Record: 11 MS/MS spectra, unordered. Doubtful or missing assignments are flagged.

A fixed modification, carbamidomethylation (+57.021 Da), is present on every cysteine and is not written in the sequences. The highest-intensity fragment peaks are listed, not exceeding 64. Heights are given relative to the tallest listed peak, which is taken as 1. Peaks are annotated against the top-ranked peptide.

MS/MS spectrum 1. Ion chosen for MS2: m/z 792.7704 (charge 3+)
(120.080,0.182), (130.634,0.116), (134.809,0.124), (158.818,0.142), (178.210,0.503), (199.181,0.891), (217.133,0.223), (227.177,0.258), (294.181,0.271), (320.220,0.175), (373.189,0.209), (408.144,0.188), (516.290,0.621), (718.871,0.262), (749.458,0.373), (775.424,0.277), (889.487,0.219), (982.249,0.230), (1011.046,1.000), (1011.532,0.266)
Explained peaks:
294.181: y2
718.871: y12^2
775.424: y13^2
1011.046: y17^2
227.177: b2
199.181: a2
373.189: int(PFQ)
120.080: immonium F
Candidates, best first:
1) LIEPFQVLYERPGELVAQFK (probable)
Formula: C113H174N26O30; Theoretical neutral mass: 2375.2889 Da; Mass error: +0.2 ppm; Share of listed intensity explained: 51%; Backbone bonds with an ion: 5 of 19; Precursor neutral mass: 2375.289 Da

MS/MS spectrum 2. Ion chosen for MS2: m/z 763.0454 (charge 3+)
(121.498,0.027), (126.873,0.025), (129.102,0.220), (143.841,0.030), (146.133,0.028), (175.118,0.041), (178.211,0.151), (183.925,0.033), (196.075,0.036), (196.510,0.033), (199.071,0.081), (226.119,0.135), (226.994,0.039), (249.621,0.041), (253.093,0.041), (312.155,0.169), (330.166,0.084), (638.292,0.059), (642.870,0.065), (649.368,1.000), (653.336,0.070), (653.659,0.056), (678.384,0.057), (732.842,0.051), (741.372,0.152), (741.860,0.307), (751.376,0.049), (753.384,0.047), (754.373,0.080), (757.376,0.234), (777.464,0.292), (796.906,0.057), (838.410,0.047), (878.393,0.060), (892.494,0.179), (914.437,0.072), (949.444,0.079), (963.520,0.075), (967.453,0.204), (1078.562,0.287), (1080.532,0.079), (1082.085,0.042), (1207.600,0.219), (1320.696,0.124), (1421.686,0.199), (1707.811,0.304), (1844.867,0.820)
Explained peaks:
175.118: y1
649.368: y5
777.464: y6
892.494: y7
963.520: y8
1078.562: y9
1207.600: y10
1320.696: y11
753.384: y13^2
796.906: y14^2
1707.811: y15
1844.867: y16
330.166: b3
967.453: b9
1080.532: b10
914.437: y16-NH3^2
199.071: b2-H2O
312.155: b3-H2O
878.393: b8-H2O
949.444: b9-H2O
757.376: p-NH3^3
253.093: int(HD)
Candidates, best first:
1) ESLIHDSNALEDADKPLTYR (secure)
Formula: C98H155N27O36; Theoretical neutral mass: 2286.1128 Da; Mass error: +0.7 ppm; Share of listed intensity explained: 69%; Backbone bonds with an ion: 13 of 19; Precursor neutral mass: 2286.114 Da

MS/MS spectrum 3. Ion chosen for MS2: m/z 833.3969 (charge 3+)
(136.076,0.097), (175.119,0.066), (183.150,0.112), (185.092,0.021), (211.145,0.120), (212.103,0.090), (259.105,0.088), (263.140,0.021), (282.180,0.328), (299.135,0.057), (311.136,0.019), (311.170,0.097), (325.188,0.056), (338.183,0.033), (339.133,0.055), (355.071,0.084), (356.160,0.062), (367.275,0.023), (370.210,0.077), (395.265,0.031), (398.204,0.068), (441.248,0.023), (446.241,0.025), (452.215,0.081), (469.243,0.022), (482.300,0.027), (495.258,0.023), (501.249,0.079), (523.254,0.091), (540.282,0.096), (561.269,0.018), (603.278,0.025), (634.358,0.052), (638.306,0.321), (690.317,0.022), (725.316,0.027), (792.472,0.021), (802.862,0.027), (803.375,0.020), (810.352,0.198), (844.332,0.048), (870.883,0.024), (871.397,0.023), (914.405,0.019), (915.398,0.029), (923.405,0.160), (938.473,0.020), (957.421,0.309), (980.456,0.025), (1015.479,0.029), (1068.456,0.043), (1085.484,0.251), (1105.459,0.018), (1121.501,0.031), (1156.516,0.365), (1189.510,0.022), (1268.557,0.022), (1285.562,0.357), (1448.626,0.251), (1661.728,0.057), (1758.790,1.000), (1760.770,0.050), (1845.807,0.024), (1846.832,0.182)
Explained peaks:
175.119: y1
338.183: y2
501.249: y3
638.306: y4
810.352: y6
957.421: y7
1085.484: y8
1156.516: y9
1285.562: y10
1448.626: y11
802.862: y13^2
1661.728: y14
1758.790: y15
1845.807: y16
923.405: y16^2
1015.479: y18^2
259.105: b3
356.160: b4
469.243: b5
540.282: b6
1068.456: y8-NH3
870.883: y15-H2O^2
871.397: y15-NH3^2
914.405: y16-H2O^2
339.133: b4-NH3
452.215: b5-NH3
523.254: b6-NH3
441.248: a5
183.150: int(PL-CO)
185.092: int(SP)
211.145: int(PL)
212.103: int(NP)
263.140: int(VY)
282.180: int(PLA)
299.135: int(SPGG)
311.170: int(PGGV)
325.188: int(NPL)
395.265: int(PLAI)
482.300: int(PLAIS)
603.278: int(PGGVYE)
136.076: immonium Y
Candidates, best first:
1) SGNPLAISPGGVYEAQFGDHYYR (secure)
Formula: C113H160N30O35; Theoretical neutral mass: 2497.1662 Da; Mass error: +1.1 ppm; Share of listed intensity explained: 85%; Backbone bonds with an ion: 18 of 22; Precursor neutral mass: 2497.169 Da

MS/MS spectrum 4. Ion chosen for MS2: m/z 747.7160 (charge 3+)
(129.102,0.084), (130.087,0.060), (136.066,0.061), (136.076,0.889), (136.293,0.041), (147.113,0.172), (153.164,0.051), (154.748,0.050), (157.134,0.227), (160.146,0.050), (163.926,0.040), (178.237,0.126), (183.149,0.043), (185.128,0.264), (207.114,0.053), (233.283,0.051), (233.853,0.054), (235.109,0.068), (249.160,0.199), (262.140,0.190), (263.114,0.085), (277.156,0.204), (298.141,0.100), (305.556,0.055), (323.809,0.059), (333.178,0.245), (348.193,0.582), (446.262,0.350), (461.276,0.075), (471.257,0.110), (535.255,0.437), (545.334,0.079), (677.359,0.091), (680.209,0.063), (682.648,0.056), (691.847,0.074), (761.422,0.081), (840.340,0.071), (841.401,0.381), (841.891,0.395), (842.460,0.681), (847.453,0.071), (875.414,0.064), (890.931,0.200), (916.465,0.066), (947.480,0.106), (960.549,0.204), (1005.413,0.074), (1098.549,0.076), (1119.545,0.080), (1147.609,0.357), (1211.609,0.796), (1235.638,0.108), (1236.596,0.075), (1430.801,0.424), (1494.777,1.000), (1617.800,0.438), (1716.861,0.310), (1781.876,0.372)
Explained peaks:
147.113: y1
262.140: y2
333.178: y3
446.262: y4
545.334: y5
842.460: y8
1235.638: y11
691.847: y12^2
841.401: y15^2
890.931: y16^2
947.480: y17^2
185.128: b2
348.193: b3
461.276: b4
129.102: y1-H2O
130.087: y1-NH3
1617.800: y15-CH4SO
1716.861: y16-CH4SO
157.134: a2
298.141: int(PAE)
136.076: immonium Y
Candidates, best first:
1) LAYLVGQNM[Oxidation]HQQPAEVLADK (secure)
Formula: C98H157N27O31S; Theoretical neutral mass: 2240.1260 Da; Mass error: +0.1 ppm; Share of listed intensity explained: 47%; Backbone bonds with an ion: 12 of 19; Precursor neutral mass: 2240.126 Da

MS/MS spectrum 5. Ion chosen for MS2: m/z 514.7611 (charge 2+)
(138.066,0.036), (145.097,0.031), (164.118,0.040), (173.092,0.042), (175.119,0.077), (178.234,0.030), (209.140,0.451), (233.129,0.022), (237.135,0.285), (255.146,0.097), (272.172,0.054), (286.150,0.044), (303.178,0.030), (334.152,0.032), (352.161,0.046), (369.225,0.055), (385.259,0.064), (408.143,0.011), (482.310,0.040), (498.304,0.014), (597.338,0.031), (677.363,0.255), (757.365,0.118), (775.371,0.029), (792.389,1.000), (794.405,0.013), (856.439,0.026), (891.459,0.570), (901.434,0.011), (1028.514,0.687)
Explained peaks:
175.119: y1
272.172: y2
385.259: y3
677.363: y5
792.389: y6
891.459: y7
237.135: b2
352.161: b3
255.146: y2-NH3
334.152: b3-H2O
209.140: a2
1028.514: p
408.143: int(DYE)
Candidates, best first:
1) HVDYELPR (secure)
Formula: C46H69N13O14; Theoretical neutral mass: 1027.5087 Da; Mass error: -1.0 ppm; Share of listed intensity explained: 86%; Backbone bonds with an ion: 6 of 7; Precursor neutral mass: 1027.508 Da

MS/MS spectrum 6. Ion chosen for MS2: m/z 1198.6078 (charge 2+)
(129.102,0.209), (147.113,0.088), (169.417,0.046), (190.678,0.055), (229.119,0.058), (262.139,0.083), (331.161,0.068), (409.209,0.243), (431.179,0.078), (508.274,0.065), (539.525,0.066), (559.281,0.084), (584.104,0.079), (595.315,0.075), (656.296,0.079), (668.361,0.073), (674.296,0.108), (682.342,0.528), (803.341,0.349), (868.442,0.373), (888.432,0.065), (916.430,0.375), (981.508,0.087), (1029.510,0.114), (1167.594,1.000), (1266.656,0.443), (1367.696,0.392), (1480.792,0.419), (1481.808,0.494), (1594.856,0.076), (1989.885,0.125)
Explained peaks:
147.113: y1
262.139: y2
409.209: y3
508.274: y4
595.315: y5
682.342: y6
868.442: y8
1167.594: y11
1266.656: y12
1367.696: y13
1480.792: y14
229.119: b2
431.179: b4
559.281: b5
674.296: b6
803.341: b7
916.430: b8
1029.510: b9
129.102: y1-H2O
656.296: b6-H2O
888.432: a8
331.161: int(SDK)
Candidates, best first:
1) LDSDKDEILTVGEISVSSVFDK (secure)
Formula: C104H170N24O40; Theoretical neutral mass: 2395.2006 Da; Mass error: +0.2 ppm; Share of listed intensity explained: 83%; Backbone bonds with an ion: 16 of 21; Precursor neutral mass: 2395.201 Da

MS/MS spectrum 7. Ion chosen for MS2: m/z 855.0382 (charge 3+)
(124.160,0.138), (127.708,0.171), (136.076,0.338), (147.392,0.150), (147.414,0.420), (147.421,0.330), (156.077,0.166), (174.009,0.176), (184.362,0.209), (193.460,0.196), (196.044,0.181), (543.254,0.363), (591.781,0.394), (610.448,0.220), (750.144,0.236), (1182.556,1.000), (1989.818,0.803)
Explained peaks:
156.077: y1
543.254: y9^2
1182.556: y10
591.781: y10^2
136.076: immonium Y
Candidates, best first:
1) SSSADYSTYQQYPPAYQQDQVH (uncertain)
Precursor neutral mass: 2562.093 Da

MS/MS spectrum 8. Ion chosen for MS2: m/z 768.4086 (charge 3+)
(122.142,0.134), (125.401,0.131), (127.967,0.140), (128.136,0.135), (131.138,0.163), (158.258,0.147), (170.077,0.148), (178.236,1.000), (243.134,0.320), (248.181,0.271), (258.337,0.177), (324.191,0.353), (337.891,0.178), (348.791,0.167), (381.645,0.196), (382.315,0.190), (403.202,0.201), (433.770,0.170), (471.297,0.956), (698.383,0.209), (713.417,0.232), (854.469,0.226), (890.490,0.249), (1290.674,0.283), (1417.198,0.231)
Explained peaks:
471.297: y4
1290.674: y11
890.490: y16^2
324.191: b3
Candidates, best first:
1) [Gln->pyro-Glu]-QVLEAPGVHVFGELLEMPNIK (uncertain)
Precursor neutral mass: 2302.204 Da

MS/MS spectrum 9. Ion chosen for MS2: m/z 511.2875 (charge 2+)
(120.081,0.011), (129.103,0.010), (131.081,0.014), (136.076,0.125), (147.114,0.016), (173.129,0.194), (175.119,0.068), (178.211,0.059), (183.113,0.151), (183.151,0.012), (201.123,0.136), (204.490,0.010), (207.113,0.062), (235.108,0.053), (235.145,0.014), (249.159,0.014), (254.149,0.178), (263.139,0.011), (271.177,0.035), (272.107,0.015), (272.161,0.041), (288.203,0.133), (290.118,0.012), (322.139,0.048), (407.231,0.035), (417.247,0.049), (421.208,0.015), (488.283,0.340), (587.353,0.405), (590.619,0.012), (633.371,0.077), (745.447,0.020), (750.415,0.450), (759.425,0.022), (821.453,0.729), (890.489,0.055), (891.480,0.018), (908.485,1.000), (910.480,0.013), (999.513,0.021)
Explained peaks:
175.119: y1
288.203: y2
417.247: y3
488.283: y4
587.353: y5
750.415: y6
821.453: y7
908.485: y8
201.123: b2
272.161: b3
271.177: y2-NH3
183.113: b2-H2O
254.149: b3-H2O
173.129: a2
207.113: int(AY-CO)
235.108: int(AY)
235.145: int(YV-CO)
263.139: int(YV)
322.139: int(SAY)
421.208: int(SAYV)
136.076: immonium Y
Candidates, best first:
1) ISAYVAELR (secure)
Formula: C46H76N12O14; Theoretical neutral mass: 1020.5604 Da; Mass error: +0.1 ppm; Share of listed intensity explained: 90%; Backbone bonds with an ion: 8 of 8; Precursor neutral mass: 1020.560 Da

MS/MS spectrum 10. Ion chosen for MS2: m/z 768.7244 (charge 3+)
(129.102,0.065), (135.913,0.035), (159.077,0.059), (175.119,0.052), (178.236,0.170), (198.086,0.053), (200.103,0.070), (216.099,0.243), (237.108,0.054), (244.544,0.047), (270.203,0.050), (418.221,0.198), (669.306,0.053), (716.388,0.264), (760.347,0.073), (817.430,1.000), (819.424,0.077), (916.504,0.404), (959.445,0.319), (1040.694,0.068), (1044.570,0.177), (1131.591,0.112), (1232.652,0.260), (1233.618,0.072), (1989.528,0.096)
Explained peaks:
175.119: y1
418.221: y3
716.388: y6
817.430: y7
916.504: y8
1044.570: y9
1131.591: y10
1232.652: y11
159.077: b2
760.347: b7
959.445: b9
198.086: int(SQ-H2O)
200.103: int(QA)
216.099: int(SQ)
Candidates, best first:
1) SASKEEQAQITSQVTGQIGWR (secure)
Formula: C97H158N30O35; Theoretical neutral mass: 2303.1506 Da; Mass error: +0.3 ppm; Share of listed intensity explained: 81%; Backbone bonds with an ion: 11 of 20; Precursor neutral mass: 2303.151 Da

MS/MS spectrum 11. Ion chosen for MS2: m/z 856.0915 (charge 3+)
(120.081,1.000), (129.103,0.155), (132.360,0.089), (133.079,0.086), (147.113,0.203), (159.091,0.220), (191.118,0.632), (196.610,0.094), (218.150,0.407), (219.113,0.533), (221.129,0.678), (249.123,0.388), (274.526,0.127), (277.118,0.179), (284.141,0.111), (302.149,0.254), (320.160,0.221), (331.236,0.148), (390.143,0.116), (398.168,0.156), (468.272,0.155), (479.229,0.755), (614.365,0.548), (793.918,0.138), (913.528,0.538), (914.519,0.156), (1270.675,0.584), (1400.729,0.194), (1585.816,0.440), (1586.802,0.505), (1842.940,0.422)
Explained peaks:
147.113: y1
218.150: y2
331.236: y3
614.365: y5
913.528: y8
1270.675: y11
1585.816: y13
1842.940: y16
219.113: b2
320.160: b3
129.103: y1-H2O
302.149: b3-H2O
191.118: a2
221.129: int(TF-CO)
249.123: int(TF)
277.118: int(FE)
284.141: int(PW)
120.081: immonium F
159.091: immonium W
Candidates, best first:
1) FATFEQGTVWEDELGKNPWLAK (probable)
Formula: C120H172N28O35; Theoretical neutral mass: 2565.2540 Da; Mass error: -0.5 ppm; Share of listed intensity explained: 75%; Backbone bonds with an ion: 10 of 21; Precursor neutral mass: 2565.253 Da

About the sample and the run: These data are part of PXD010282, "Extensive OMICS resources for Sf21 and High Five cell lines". Species listed for the study: Spodoptera frugiperda and Trichoplusia ni. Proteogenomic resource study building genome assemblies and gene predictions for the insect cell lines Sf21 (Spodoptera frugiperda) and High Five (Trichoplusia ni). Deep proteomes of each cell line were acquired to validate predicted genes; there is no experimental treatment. Digestion: trypsin. These are deconvoluted peaks, so an ion of higher charge, the precursor included, can appear at its 1+ m/z.